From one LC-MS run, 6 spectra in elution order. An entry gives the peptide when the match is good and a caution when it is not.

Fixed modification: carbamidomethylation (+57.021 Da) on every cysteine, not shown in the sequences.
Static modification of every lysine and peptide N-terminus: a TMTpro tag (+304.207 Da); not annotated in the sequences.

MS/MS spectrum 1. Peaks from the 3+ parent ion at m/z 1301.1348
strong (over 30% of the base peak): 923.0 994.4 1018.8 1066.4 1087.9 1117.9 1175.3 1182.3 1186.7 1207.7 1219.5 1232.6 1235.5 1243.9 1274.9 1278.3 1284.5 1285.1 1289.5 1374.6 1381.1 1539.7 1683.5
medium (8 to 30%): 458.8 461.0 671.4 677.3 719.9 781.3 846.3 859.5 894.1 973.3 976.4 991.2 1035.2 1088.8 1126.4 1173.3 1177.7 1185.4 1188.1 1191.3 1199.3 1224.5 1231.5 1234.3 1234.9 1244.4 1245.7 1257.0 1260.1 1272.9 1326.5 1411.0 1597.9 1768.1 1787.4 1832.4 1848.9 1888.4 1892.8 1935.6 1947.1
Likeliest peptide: unassigned

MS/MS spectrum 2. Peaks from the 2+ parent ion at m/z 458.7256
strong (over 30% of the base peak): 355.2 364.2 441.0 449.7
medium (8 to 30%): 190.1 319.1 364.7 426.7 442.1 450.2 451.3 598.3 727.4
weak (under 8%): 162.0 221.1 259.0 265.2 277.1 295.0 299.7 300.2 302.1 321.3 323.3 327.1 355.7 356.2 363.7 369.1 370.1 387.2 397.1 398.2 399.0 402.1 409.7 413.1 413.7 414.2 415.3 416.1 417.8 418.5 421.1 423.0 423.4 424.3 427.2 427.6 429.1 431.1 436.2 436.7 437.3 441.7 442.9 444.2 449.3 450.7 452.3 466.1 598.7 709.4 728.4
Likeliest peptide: not identified

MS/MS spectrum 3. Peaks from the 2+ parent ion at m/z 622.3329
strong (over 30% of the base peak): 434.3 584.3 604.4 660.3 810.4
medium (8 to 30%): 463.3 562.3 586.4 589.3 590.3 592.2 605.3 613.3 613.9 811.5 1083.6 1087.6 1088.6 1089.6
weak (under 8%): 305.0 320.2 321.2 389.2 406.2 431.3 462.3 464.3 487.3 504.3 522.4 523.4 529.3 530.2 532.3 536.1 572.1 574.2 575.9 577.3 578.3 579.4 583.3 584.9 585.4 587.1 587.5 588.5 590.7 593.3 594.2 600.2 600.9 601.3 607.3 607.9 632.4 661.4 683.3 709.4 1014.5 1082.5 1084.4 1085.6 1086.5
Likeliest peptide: unidentified

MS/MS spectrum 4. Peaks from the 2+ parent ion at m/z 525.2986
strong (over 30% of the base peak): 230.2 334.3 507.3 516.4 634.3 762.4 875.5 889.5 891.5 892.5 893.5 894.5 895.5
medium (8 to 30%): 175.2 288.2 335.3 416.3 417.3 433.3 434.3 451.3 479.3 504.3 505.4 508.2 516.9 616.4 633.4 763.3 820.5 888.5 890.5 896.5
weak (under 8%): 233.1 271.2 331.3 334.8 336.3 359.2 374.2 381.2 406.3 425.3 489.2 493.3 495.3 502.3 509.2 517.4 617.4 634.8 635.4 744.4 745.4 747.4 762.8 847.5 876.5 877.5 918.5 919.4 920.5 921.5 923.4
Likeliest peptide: EAEGALR
How sure: very likely, 90%
Calculated monoisotopic mass: 1048.5838 Da
Precursor mass error: -1.1 ppm
Protein's organism: Homo sapiens
Peak labels:
  175.2 y1
  288.2 y2
  359.2 y3
  416.3 y4
  616.4 y6
  434.3 b1
  505.4 b2
  634.3 b3
  762.4 b5
  875.5 b6
  271.2 y2-NH3
  744.4 b5-H2O
  406.3 a1
  847.5 a6
  516.4 p-H2O 2+
  617.4 y6 isotope
  876.5 b6 isotope

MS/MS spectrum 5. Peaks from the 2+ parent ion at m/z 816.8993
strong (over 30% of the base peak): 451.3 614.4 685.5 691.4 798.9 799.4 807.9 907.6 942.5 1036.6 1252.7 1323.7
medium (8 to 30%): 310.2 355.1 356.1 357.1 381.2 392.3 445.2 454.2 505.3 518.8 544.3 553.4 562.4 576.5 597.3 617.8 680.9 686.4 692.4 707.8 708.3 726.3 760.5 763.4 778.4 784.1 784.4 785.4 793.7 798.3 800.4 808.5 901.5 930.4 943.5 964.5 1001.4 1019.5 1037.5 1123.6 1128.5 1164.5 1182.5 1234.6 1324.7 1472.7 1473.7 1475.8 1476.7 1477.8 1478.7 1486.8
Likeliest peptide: not identified

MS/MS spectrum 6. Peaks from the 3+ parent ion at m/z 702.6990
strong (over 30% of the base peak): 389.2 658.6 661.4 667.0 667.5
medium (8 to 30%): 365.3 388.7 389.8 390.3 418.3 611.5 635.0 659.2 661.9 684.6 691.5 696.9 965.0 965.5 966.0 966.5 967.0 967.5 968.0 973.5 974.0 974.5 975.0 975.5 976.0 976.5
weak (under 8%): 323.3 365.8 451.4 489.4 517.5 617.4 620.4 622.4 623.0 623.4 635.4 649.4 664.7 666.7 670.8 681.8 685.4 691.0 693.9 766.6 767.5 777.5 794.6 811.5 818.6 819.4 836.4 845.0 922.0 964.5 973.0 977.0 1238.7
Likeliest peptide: unassigned

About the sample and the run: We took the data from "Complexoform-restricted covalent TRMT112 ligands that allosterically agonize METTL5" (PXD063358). The sample was obtained from Homo sapiens. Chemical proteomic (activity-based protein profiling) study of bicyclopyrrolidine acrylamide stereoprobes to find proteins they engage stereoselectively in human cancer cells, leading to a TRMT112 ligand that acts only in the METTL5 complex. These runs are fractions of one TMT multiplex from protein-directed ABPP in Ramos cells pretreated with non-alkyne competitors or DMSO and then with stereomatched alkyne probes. Ramos cells treated with competitors (50 µM, 3 h) then alkyne probes (10 µM, 1 h); lysate click-conjugated to biotin-azide, streptavidin-enriched, on-bead trypsin digest, TMT labelled, fractionated; C18 nanoLC, Orbitrap MS3-based TMT quantification. The sample: strain: Ramos; material: cells; extract: streptavidin enrichment of probe-labelled proteins (protein-directed ABPP); method: TMT multiplex, MS3, Orbitrap; multiplexed conditions: DMSO or competitors FWG-1A, FWG-1B, FWG-2A, FWG-2B (50 µM, 3 h) followed by alkyne probes FWG-3A, FWG-3B, FWG-4A, FWG-4B (10 µM, 1 h); fraction: 02. Protease: trypsin. The method of fragmentation was CID. Fragment tolerance: 0.5 m/z.